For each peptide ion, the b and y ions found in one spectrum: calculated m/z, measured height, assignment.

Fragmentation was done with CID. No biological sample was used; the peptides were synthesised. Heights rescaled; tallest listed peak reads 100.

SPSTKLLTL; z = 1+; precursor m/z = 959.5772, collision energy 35
373.17 -- 3 b(4)
459.32 -- 1 y(4)
501.27 -- 12 b(5)
587.41 -- 5 y(5)
614.35 -- 28 b(6)
688.46 -- 9 y(6)
727.43 -- 100 b(7)
775.49 -- 10 y(7)
828.48 -- 91 b(8)
872.55 -- 1 y(8)

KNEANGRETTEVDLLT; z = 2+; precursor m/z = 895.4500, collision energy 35
346.23 -- 1 y(3)
372.19 -- 1 b(3)
443.22 -- 6 b(4)
450.22 -- 1 b(8)²⁺
461.26 -- 1 y(4)
500.74 -- 1 b(9)²⁺
551.27 -- 8 b(10)²⁺
557.27 -- 3 b(5)
560.33 -- 1 y(5)
614.29 -- 1 b(6)
615.79 -- 3 b(11)²⁺
617.32 -- 1 y(11)²⁺
665.32 -- 11 b(12)²⁺
674.34 -- 2 y(12)²⁺
689.37 -- 9 y(6)
709.86 -- 1 y(13)²⁺
722.84 -- 28 b(13)²⁺
770.39 -- 14 b(7)
774.38 -- 1 y(14)²⁺
779.38 -- 50 b(14)²⁺
790.42 -- 4 y(7)
831.40 -- 2 y(15)²⁺
835.92 -- 100 b(15)²⁺
899.43 -- 1 b(8)
1000.48 -- 2 b(9)
1020.51 -- 1 y(9)
1101.53 -- 70 b(10)
1176.61 -- 1 y(10)
1230.57 -- 5 b(11)
1233.63 -- 1 y(11)
1329.64 -- 6 b(12)
1347.68 -- 9 y(12)
1418.71 -- 1 y(13)
1444.67 -- 2 b(13)
1547.75 -- 1 y(14)
1557.75 -- 1 b(14)
1661.80 -- 1 y(15)
1670.83 -- 1 b(15)

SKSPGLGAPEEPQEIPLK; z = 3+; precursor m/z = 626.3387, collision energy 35
216.13 -- 2 b(2)
229.12 -- 1 b(5)²⁺
260.20 -- 1 y(2)
300.19 -- 1 y(5)²⁺
303.17 -- 2 b(3)
314.18 -- 1 b(7)²⁺
349.70 -- 4 b(8)²⁺
357.25 -- 18 y(3)
364.22 -- 1 y(6)²⁺
398.22 -- 1 b(9)²⁺
400.22 -- 1 b(4)
412.75 -- 48 y(7)²⁺
457.24 -- 1 b(5)
462.74 -- 4 b(10)²⁺
470.33 -- 6 y(4)
477.27 -- 1 y(8)²⁺
527.26 -- 16 b(11)²⁺
541.79 -- 1 y(9)²⁺
570.32 -- 7 b(6)
590.32 -- 100 y(10)²⁺
599.38 -- 4 y(5)
639.82 -- 1 b(13)²⁺
654.35 -- 5 y(12)²⁺
698.38 -- 40 b(8)
704.34 -- 4 b(14)²⁺
727.43 -- 3 y(6)
739.40 -- 1 y(14)²⁺
760.88 -- 15 b(15)²⁺
787.92 -- 13 y(15)²⁺
795.44 -- 1 b(9)
809.41 -- 1 b(16)²⁺
824.49 -- 36 y(7)
831.44 -- 8 y(16)²⁺
865.95 -- 4 b(17)²⁺
895.49 -- 1 y(17)²⁺
924.48 -- 4 b(10)
953.53 -- 5 y(8)
1053.52 -- 21 b(11)
1082.57 -- 2 y(9)
1150.57 -- 1 b(12)
1179.63 -- 7 y(10)
1278.63 -- 1 b(13)
1307.68 -- 1 y(12)

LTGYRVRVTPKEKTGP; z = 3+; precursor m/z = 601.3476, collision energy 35
173.09 -- 3 y(2)
215.14 -- 1 b(2)
272.16 -- 1 b(3)
274.14 -- 2 y(3)
330.19 -- 1 y(6)²⁺
402.23 -- 4 y(4)
423.75 -- 8 b(7)²⁺
429.24 -- 1 y(8)²⁺
435.22 -- 1 b(4)
473.29 -- 2 b(8)²⁺
523.81 -- 14 b(9)²⁺
531.28 -- 12 y(5)
572.34 -- 4 b(10)²⁺
591.32 -- 1 b(5)
636.38 -- 10 b(11)²⁺
659.37 -- 3 y(6)
684.41 -- 2 y(12)²⁺
690.39 -- 1 b(6)
700.90 -- 16 b(12)²⁺
756.43 -- 9 y(7)
764.95 -- 100 b(13)²⁺
765.94 -- 26 y(13)²⁺
794.45 -- 6 y(14)²⁺
815.48 -- 15 b(14)²⁺
843.99 -- 47 b(15)²⁺
844.98 -- 15 y(15)²⁺
846.49 -- 3 b(7)
857.47 -- 1 y(8)
956.54 -- 3 y(9)
1400.80 -- 1 b(12)

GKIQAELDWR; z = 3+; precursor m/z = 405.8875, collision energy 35
150.11 -- 1 b(3)²⁺
175.12 -- 5 y(1)
181.10 -- 1 y(2)²⁺
186.12 -- 7 b(2)
214.14 -- 2 b(4)²⁺
238.62 -- 3 y(3)²⁺
249.66 -- 6 b(5)²⁺
295.16 -- 19 y(4)²⁺
299.21 -- 3 b(3)
314.18 -- 37 b(6)²⁺
359.68 -- 10 y(5)²⁺
361.20 -- 100 y(2)
370.72 -- 35 b(7)²⁺
395.20 -- 14 y(6)²⁺
427.27 -- 8 b(4)
428.23 -- 7 b(8)²⁺
459.23 -- 5 y(7)²⁺
476.23 -- 45 y(3)
498.30 -- 10 b(5)
515.77 -- 6 y(8)²⁺
521.27 -- 4 b(9)²⁺
589.31 -- 38 y(4)
627.35 -- 16 b(6)
718.35 -- 3 y(5)
740.43 -- 2 b(7)
789.39 -- 1 y(6)
855.46 -- 1 b(8)
917.45 -- 1 y(7)

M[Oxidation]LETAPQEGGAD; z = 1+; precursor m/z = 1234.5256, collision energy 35
390.17 -- 1 b(3)
448.17 -- 2 y(5)
562.25 -- 2 b(5)
576.23 -- 1 y(6)
659.31 -- 1 b(6)
673.28 -- 100 y(7)
744.32 -- 13 y(8)
787.37 -- 2 b(7)
845.36 -- 7 y(9)
916.41 -- 8 b(8)
973.43 -- 4 b(9)
974.41 -- 4 y(10)
1030.45 -- 4 b(10)
1087.49 -- 1 y(11)
1101.49 -- 16 b(11)

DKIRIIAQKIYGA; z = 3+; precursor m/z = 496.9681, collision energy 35
147.08 -- 1 y(2)
179.11 -- 1 b(3)²⁺
244.13 -- 3 b(2)
257.16 -- 2 b(4)²⁺
276.16 -- 1 y(5)²⁺
310.14 -- 5 y(3)
313.70 -- 3 b(5)²⁺
340.19 -- 2 y(6)²⁺
357.21 -- 3 b(3)
370.24 -- 9 b(6)²⁺
375.71 -- 2 y(7)²⁺
405.76 -- 3 b(7)²⁺
423.22 -- 2 y(4)
432.25 -- 1 y(8)²⁺
469.79 -- 4 b(8)²⁺
488.79 -- 1 y(9)²⁺
513.31 -- 2 b(4)
533.84 -- 5 b(9)²⁺
551.32 -- 6 y(5)
566.85 -- 10 y(10)²⁺
590.38 -- 12 b(10)²⁺
623.39 -- 100 y(11)²⁺
626.40 -- 5 b(5)
671.91 -- 12 b(11)²⁺
679.38 -- 7 y(6)
687.43 -- 1 y(12)²⁺
700.42 -- 5 b(12)²⁺
739.48 -- 3 b(6)
750.41 -- 17 y(7)
810.52 -- 1 b(7)
863.50 -- 1 y(8)
938.58 -- 2 b(8)
976.58 -- 1 y(9)
1066.67 -- 1 b(9)
1132.68 -- 1 y(10)

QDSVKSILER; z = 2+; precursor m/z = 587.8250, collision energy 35
175.12 -- 13 y(1)
244.09 -- 11 b(2)
304.16 -- 8 y(2)
309.18 -- 1 y(5)²⁺
323.16 -- 1 b(6)²⁺
331.12 -- 8 b(3)
373.23 -- 9 y(6)²⁺
417.25 -- 18 y(3)
430.19 -- 13 b(4)
436.25 -- 2 b(8)²⁺
466.28 -- 100 y(8)²⁺
500.77 -- 5 b(9)²⁺
523.80 -- 31 y(9)²⁺
530.33 -- 23 y(4)
558.29 -- 7 b(5)
617.36 -- 89 y(5)
645.32 -- 4 b(6)
745.46 -- 67 y(6)
758.40 -- 7 b(7)
844.53 -- 13 y(7)
871.49 -- 3 b(8)
931.56 -- 39 y(8)
1000.53 -- 14 b(9)
1046.58 -- 6 y(9)

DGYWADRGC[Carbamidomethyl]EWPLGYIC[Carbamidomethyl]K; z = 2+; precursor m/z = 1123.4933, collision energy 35
336.12 -- 1 b(3)
420.23 -- 13 y(3)
522.20 -- 2 b(4)
541.21 -- 4 b(9)²⁺
583.29 -- 8 y(9)²⁺
583.29 -- 8 y(4)
593.24 -- 3 b(5)
640.31 -- 29 y(5)
663.30 -- 1 y(10)²⁺
698.77 -- 4 b(11)²⁺
708.26 -- 4 b(6)
747.30 -- 6 b(12)²⁺
753.40 -- 4 y(6)
769.87 -- 45 y(12)²⁺
803.84 -- 2 b(13)²⁺
827.38 -- 6 y(13)²⁺
832.35 -- 19 b(14)²⁺
850.45 -- 100 y(7)
862.90 -- 6 y(14)²⁺
864.36 -- 16 b(7)
913.88 -- 9 b(15)²⁺
921.38 -- 5 b(8)
955.94 -- 19 y(15)²⁺
970.43 -- 7 b(16)²⁺
1036.53 -- 44 y(8)
1037.47 -- 41 y(16)²⁺
1050.44 -- 10 b(17)²⁺
1081.42 -- 13 b(9)
1165.57 -- 6 y(9)
1210.46 -- 55 b(10)
1382.62 -- 32 y(11)
1396.54 -- 94 b(11)
1493.59 -- 4 b(12)
1538.72 -- 14 y(12)
1606.67 -- 30 b(13)
1653.75 -- 2 y(13)
1663.70 -- 10 b(14)
1724.79 -- 2 y(14)
1826.76 -- 17 b(15)
1910.87 -- 1 y(15)
1939.84 -- 18 b(16)

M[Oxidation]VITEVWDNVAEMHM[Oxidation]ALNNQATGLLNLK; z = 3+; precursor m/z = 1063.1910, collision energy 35
329.22 -- 1 y(6)²⁺
360.20 -- 8 b(3)
374.24 -- 2 y(3)
415.26 -- 1 y(8)²⁺
461.24 -- 4 b(4)
479.29 -- 1 y(9)²⁺
487.32 -- 2 y(4)
536.31 -- 2 y(10)²⁺
590.29 -- 8 b(5)
600.41 -- 3 y(5)
649.88 -- 3 y(12)²⁺
657.43 -- 4 y(6)
689.35 -- 10 b(6)
758.48 -- 7 y(7)
758.91 -- 7 y(14)²⁺
827.44 -- 8 y(15)²⁺
829.51 -- 9 y(8)
836.38 -- 3 b(14)²⁺
875.43 -- 8 b(7)
892.96 -- 10 y(16)²⁺
945.42 -- 5 b(16)²⁺
957.48 -- 18 y(17)²⁺
957.57 -- 18 y(9)
990.46 -- 11 b(8)
993.00 -- 17 y(18)²⁺
1001.96 -- 7 b(17)²⁺
1042.54 -- 18 y(19)²⁺
1071.62 -- 5 y(10)
1099.56 -- 23 y(20)²⁺
1104.50 -- 7 b(9)
1116.00 -- 4 b(19)²⁺
1157.07 -- 20 y(21)²⁺
1180.03 -- 6 b(20)²⁺
1185.66 -- 13 y(11)
1203.57 -- 8 b(10)
1215.55 -- 8 b(21)²⁺
1250.11 -- 100 y(22)²⁺
1266.07 -- 4 b(22)²⁺
1274.61 -- 10 b(11)
1294.58 -- 3 b(23)²⁺
1298.74 -- 6 y(12)
1299.64 -- 52 y(23)²⁺
1351.12 -- 7 b(24)²⁺
1369.78 -- 4 y(13)
1403.65 -- 6 b(12)
1464.69 -- 5 b(26)²⁺
1471.23 -- 55 y(26)²⁺
1516.82 -- 2 y(14)
1520.77 -- 2 y(27)²⁺
1534.69 -- 3 b(13)
1653.87 -- 2 y(15)
1671.75 -- 2 b(14)
1784.91 -- 4 y(16)
1889.82 -- 1 b(16)
1913.96 -- 1 y(17)
1984.99 -- 1 y(18)

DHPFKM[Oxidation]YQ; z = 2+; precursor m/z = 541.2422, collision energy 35
249.11 -- 1 b(4)²⁺
253.09 -- 62 b(2)
293.14 -- 1 y(4)²⁺
310.14 -- 2 y(2)
313.16 -- 1 b(5)²⁺
350.15 -- 1 b(3)
415.20 -- 19 y(6)²⁺
457.18 -- 2 y(3)
468.21 -- 5 b(7)²⁺
483.73 -- 23 y(7)²⁺
497.21 -- 3 b(4)
585.27 -- 3 y(4)
625.31 -- 2 b(5)
732.34 -- 4 y(5)
772.34 -- 1 b(6)
829.39 -- 100 y(6)
935.41 -- 9 b(7)
966.45 -- 1 y(7)

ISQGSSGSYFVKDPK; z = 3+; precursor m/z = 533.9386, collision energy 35
201.12 -- 2 b(2)
244.15 -- 28 y(4)²⁺
244.17 -- 28 y(2)
329.18 -- 1 b(3)
359.19 -- 1 y(3)
367.22 -- 1 y(6)²⁺
386.20 -- 1 b(4)
448.75 -- 1 y(7)²⁺
473.24 -- 1 b(5)
487.29 -- 1 y(4)
492.26 -- 1 y(8)²⁺
520.77 -- 2 y(9)²⁺
560.27 -- 1 b(6)
564.29 -- 1 y(10)²⁺
586.36 -- 1 y(5)
607.81 -- 2 y(11)²⁺
617.29 -- 1 b(7)
621.31 -- 1 b(12)²⁺
636.32 -- 11 y(12)²⁺
678.83 -- 100 b(13)²⁺
700.35 -- 25 y(13)²⁺
704.32 -- 1 b(8)
727.35 -- 1 b(14)²⁺
733.42 -- 1 y(6)
743.86 -- 17 y(14)²⁺
867.38 -- 1 b(9)
896.49 -- 1 y(7)
983.52 -- 1 y(8)
1014.45 -- 1 b(10)
1113.52 -- 1 b(11)
1241.62 -- 1 b(12)

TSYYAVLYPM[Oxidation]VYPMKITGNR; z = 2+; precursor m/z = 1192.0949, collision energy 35
346.18 -- 1 y(3)
352.15 -- 1 b(3)
447.23 -- 3 y(4)
515.21 -- 1 b(4)
560.32 -- 2 y(5)
586.25 -- 3 b(5)
663.34 -- 1 y(11)²⁺
685.32 -- 3 b(6)
688.41 -- 3 y(6)
711.87 -- 8 y(12)²⁺
793.40 -- 4 y(13)²⁺
798.40 -- 8 b(7)
819.45 -- 2 y(7)
849.94 -- 4 y(14)²⁺
899.47 -- 6 y(15)²⁺
912.44 -- 2 b(15)²⁺
916.50 -- 23 y(8)
934.99 -- 4 y(16)²⁺
961.47 -- 7 b(8)
1019.51 -- 1 b(17)²⁺
1058.52 -- 2 b(9)
1079.57 -- 12 y(9)
1098.06 -- 2 y(18)²⁺
1141.57 -- 1 y(19)²⁺
1178.64 -- 1 y(10)
1205.55 -- 1 b(10)
1304.62 -- 1 b(11)
1325.67 -- 2 y(11)
1422.72 -- 100 y(12)
1467.69 -- 2 b(12)
1564.74 -- 1 b(13)
1585.79 -- 32 y(13)
1695.78 -- 1 b(14)
1698.87 -- 10 y(14)
1797.94 -- 3 y(15)
1868.98 -- 2 y(16)
1936.96 -- 2 b(16)